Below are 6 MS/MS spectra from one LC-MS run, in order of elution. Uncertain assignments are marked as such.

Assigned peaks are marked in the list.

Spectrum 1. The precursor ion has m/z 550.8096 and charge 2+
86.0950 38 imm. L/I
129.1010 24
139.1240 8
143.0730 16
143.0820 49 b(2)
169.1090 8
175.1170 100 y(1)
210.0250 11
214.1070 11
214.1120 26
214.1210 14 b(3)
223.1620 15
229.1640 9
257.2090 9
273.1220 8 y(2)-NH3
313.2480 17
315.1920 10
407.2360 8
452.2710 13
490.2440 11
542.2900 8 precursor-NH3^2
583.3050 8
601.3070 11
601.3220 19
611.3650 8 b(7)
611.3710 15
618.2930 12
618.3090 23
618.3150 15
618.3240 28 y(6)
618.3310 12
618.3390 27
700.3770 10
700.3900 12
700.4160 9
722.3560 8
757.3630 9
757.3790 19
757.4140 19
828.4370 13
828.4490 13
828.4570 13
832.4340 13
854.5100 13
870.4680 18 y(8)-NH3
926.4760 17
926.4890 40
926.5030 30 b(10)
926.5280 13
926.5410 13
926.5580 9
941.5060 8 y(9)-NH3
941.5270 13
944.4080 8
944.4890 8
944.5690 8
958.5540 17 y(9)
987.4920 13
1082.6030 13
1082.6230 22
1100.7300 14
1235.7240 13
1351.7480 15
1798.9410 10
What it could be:
1. AAALRGALSDR 0.98
Formula: C45H81N17O15; Calculated mass: 1099.6098 Da; Explained intensity: 31%; Cleavages seen: 5 of 10; Protein match: Large ribosomal subunit protein uL4 (rplD, A0ABM9GSW8); Observed mass: 1099.605 Da

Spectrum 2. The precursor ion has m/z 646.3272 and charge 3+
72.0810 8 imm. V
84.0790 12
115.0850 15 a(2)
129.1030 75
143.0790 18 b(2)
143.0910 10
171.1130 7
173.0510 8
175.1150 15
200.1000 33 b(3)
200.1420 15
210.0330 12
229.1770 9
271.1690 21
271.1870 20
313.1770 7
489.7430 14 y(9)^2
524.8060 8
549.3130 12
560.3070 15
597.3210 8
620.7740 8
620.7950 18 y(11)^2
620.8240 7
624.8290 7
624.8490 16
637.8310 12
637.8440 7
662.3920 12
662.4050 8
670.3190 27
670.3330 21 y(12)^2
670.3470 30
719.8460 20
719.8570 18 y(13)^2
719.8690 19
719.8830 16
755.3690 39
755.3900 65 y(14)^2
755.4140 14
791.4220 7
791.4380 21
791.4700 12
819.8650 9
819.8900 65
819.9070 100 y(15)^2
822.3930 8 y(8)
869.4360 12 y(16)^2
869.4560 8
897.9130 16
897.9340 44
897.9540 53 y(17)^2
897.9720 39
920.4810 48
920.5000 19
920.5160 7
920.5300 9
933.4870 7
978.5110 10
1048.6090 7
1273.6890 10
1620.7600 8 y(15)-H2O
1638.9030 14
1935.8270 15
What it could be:
1. AAGVEAVVFDRGGNQYAGR 0.99
Formula: C83H129N27O27; Calculated mass: 1935.9551 Da; Explained intensity: 31%; Cleavages seen: 9 of 18; Protein match: Large ribosomal subunit protein uL18 (rplR, A0A927GNL9); Observed mass: 1935.960 Da

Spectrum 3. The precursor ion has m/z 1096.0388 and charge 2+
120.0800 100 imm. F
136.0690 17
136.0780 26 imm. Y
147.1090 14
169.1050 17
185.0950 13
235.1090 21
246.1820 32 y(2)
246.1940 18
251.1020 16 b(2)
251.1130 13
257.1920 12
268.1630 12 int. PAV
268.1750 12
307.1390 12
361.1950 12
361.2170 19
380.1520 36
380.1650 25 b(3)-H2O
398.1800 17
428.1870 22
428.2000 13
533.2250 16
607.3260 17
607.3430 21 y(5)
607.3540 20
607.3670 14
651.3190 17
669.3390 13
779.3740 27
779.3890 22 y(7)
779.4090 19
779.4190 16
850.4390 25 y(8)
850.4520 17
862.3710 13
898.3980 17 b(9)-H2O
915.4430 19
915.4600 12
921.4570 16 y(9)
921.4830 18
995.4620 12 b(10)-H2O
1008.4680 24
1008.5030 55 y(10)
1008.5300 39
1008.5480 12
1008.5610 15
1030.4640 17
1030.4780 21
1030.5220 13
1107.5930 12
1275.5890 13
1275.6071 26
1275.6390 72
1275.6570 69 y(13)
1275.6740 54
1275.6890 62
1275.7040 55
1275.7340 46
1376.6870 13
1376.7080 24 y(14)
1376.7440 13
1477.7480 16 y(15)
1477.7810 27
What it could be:
1. YSFAGTSTTPAVSAAGDFVDVK 0.90
Formula: C98H147N23O34; Calculated mass: 2190.0481 Da; Explained intensity: 32%; Cleavages seen: 10 of 21; Observed mass: 2190.063 Da

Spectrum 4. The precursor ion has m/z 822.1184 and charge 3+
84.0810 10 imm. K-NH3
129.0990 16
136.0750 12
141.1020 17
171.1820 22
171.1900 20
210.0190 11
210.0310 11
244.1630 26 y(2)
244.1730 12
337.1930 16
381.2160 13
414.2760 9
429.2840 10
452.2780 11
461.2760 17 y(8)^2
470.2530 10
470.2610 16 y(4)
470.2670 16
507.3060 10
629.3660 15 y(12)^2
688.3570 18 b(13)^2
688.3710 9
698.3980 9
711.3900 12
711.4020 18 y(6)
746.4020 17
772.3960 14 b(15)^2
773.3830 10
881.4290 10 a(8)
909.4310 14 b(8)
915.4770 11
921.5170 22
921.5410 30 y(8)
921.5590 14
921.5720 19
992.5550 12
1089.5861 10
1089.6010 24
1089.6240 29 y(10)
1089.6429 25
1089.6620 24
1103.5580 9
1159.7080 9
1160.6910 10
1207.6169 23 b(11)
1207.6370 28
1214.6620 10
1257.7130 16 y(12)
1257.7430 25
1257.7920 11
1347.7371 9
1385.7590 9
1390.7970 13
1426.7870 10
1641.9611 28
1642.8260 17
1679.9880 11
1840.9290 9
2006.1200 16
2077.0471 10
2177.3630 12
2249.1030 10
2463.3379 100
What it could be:
1. LTGDWQAHKGLPAPAPLLQPEPK 0.90
Formula: C114H178N30O31; Calculated mass: 2463.3274 Da; Explained intensity: 24%; Cleavages seen: 7 of 22; Protein match: Small ribosomal subunit protein bS16 (rpsP, A0A927BL75); Observed mass: 2463.333 Da

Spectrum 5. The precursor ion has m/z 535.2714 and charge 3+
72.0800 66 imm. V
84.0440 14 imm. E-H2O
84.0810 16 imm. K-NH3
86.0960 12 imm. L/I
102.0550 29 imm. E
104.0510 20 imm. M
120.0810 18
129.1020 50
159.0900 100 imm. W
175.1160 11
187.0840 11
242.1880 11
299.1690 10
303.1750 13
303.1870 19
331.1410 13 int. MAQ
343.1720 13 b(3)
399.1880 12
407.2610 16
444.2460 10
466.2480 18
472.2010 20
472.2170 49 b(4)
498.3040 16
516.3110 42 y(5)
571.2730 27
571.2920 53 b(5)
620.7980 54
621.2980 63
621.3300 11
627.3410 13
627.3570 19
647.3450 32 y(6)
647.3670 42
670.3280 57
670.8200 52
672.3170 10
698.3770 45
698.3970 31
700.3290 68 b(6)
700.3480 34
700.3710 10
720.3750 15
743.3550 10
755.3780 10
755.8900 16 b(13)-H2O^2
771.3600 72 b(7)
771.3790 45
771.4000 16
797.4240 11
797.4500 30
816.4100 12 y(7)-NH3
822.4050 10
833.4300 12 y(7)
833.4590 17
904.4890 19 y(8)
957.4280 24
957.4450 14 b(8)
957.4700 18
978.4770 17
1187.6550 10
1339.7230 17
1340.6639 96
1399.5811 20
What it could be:
1. RADEVEAWMAQLKG 0.99
Formula: C69H110N20O22S; Calculated mass: 1602.7824 Da; Explained intensity: 39%; Cleavages seen: 7 of 13; Protein match: Xaa-Pro aminopeptidase (SGL43_03984, A0ABM9H046); Observed mass: 1602.792 Da

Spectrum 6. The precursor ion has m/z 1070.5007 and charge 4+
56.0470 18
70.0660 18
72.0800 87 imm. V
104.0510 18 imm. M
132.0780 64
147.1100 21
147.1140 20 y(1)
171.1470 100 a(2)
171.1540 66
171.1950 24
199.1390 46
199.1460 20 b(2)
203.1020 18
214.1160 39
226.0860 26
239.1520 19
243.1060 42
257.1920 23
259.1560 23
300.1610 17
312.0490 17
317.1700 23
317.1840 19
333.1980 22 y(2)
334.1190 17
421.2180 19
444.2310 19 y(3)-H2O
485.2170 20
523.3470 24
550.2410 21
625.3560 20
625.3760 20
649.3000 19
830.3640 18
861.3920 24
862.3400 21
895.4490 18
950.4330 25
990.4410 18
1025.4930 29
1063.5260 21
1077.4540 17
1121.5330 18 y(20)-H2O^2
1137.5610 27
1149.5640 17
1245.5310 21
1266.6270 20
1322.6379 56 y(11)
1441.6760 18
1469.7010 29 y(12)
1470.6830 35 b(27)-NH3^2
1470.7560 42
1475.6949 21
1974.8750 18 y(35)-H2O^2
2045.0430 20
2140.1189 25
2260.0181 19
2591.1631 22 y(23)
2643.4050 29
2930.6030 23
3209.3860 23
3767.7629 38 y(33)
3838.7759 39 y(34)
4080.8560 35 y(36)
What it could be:
1. VVNQADNSELARYDLSEDASTETAMVFGELYRNGAEWK 0.60
2. something unlisted 0.40
Observed mass: 4277.974 Da

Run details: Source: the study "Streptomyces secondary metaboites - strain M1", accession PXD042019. Sample organism: Streptomyces globisporus. A Streptomyces globisporus isolate (strain M1) from the rhizosphere of a traditional medicinal plant was characterised as a source of antimicrobial secondary metabolites. Its intracellular proteome from mycelium of a three-day broth culture was profiled by a single label-free shotgun proteomics run. Conditions of this sample: strain: M1 (rhizosphere isolate); material: mycelium (intracellular proteins); time: 3 days; extract: tryptic/Lys-C peptides of TCA-precipitated protein. The peptides result from digestion with trypsin. Spectra from TripleTOF 5600.